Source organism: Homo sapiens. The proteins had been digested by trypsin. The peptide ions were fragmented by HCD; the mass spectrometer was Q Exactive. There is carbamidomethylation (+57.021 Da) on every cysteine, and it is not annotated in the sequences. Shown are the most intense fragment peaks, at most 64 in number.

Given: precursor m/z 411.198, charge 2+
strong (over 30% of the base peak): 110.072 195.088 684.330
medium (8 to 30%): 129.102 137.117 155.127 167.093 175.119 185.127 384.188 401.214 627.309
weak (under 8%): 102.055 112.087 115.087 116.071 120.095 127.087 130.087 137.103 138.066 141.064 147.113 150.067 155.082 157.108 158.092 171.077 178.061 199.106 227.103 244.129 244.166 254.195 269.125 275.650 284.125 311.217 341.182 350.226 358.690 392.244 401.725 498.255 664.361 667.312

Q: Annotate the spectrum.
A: 175.119 (y1 +R) | 401.214 (y3 +PE) | 627.309 (y5 +PE) | 684.330 (y6 +G) | 195.088 (b2 +HG) | 157.108 (y1-H2O) | 158.092 (y1-NH3) | 384.188 (y3-NH3) | 667.312 (y6-NH3) | 167.093 (a2) | 127.087 (internal-GP-CO) | 155.082 (internal-GP) | 199.106 (internal-PE-CO) | 227.103 (internal-PE) | 284.125 (internal-GPE) | 102.055 (imm(E)) | 110.072 (imm(H)) | 112.087 (imm(R-NH3))

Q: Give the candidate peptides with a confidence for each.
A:
1. HGPEPER - firm

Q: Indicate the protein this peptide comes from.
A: Sterile alpha motif domain-containing protein 1 (SAMD1, Q6SPF0), residues 62 to 68.

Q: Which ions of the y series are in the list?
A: y1, y3, y5 and y6.

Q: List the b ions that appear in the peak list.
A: b2.

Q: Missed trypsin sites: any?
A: No site was missed.